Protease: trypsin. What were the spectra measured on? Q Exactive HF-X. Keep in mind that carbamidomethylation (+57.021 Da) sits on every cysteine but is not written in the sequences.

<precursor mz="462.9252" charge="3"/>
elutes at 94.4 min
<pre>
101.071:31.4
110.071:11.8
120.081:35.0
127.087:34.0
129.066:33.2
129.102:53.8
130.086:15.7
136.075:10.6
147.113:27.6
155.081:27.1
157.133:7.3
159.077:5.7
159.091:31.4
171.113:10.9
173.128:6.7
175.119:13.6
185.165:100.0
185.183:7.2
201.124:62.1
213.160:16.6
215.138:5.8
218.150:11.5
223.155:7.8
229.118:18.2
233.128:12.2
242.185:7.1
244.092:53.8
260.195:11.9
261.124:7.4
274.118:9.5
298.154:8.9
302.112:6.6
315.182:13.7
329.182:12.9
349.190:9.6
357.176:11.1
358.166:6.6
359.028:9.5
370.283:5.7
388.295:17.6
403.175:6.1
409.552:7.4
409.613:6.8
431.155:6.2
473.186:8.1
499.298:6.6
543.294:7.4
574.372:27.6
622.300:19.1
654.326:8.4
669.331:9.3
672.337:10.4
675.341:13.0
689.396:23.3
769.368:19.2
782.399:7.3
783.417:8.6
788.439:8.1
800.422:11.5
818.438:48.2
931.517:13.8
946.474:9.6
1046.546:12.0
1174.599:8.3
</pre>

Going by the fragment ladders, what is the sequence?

Precursor at m/z 462.9252 and 3+, hence neutral mass 1385.754 Da.

y fragments, read from the C-terminus, starting with one water and one proton (19.018):
y1 147.113: +128.095 = K
y2 260.195: +113.082 = L/I
y3 388.295: +128.100 = K
y4 574.372: +186.077 = W
y5 689.396: +115.024 = D
y6 818.438: +129.042 = E
y7 931.517: +113.079 = L/I
y8 1046.546: +115.029 = D
y? 1174.599: +128.053 = perhaps Q, or A + G (order unknown)
Last y -> MH+ (whole peptide): 212.16 = perhaps L/I + V (order unknown)

The steps fix [gap 212.16][gap 128.053]DLEDWKLK, where a mass stands for residues that they leave open. Leu and Ile weigh the same, so both are written L.

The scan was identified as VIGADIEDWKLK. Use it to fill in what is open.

Gap 212.16 -> VI (212.152)
Gap 128.053 -> GA (128.059)
Its calculated mass is 1385.755 Da, and the precursor gives 1385.754.

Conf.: 0.99
Fragment annotation: 147.113 y1; 260.195 y2; 388.295 y3; 574.372 y4; 689.396 y5; 818.438 y6; 931.517 y7; 1046.546 y8; 1174.599 y10; 213.160 b2; 129.102 y1-H2O; 130.086 y1-NH3; 370.283 y3-H2O; 800.422 y6-H2O; 185.165 a2; 242.185 a3; 244.092 int(GAD); 357.176 int(IGAD); 431.155 int(EDW); 473.186 int(DIED); 543.294 int(DWKL); 159.091 immonium W